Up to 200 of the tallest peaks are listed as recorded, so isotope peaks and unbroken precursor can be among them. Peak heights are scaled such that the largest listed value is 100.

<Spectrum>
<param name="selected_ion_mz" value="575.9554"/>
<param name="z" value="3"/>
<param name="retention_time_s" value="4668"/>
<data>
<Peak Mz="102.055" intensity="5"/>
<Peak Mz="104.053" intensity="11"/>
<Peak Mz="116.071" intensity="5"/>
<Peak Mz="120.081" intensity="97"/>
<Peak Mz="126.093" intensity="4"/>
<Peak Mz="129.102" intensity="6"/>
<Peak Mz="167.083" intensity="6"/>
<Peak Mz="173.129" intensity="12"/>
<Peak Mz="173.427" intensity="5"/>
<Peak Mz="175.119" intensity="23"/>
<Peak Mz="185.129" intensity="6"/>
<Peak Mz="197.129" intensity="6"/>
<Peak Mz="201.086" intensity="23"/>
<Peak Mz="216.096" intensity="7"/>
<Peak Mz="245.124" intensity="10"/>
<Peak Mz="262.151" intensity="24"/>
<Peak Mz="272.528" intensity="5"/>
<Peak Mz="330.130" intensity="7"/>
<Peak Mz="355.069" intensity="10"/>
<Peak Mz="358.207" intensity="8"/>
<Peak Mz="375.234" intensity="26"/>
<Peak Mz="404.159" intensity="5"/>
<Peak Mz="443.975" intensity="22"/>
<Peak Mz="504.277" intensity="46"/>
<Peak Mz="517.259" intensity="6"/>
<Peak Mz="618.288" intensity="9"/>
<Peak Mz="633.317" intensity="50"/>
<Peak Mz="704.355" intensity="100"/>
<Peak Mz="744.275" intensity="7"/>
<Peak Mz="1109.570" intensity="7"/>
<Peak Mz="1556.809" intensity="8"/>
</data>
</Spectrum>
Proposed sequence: TGMNTLFGSIAEELSR
Confidence: 99%
Close rivals: none in contention
PTMs: none
Formula: C73H120N20O26S
Monoisotopic mass: 1724.8403 Da
Share of listed intensity explained: 81%
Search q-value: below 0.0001
Measured neutral mass: 1724.844 Da
Fragment annotation: y6 at 704.355, immonium F at 120.081, y5 at 633.317, y4 at 504.277, y3 at 375.234, y2 at 262.151, internal AE at 201.086, y1 at 175.119, immonium M at 104.053, y2-NH3 at 245.124, b6 at 618.288, y3-NH3 at 358.207, internal NT at 216.096, internal AEE at 330.130, internal IA at 185.129, immonium E at 102.055, b4 at 404.159

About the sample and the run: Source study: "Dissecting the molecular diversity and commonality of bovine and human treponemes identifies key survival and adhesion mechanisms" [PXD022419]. Recorded for this sample: material: cell pellet. Cleaved with trypsin. Instrument of acquisition: Q Exactive.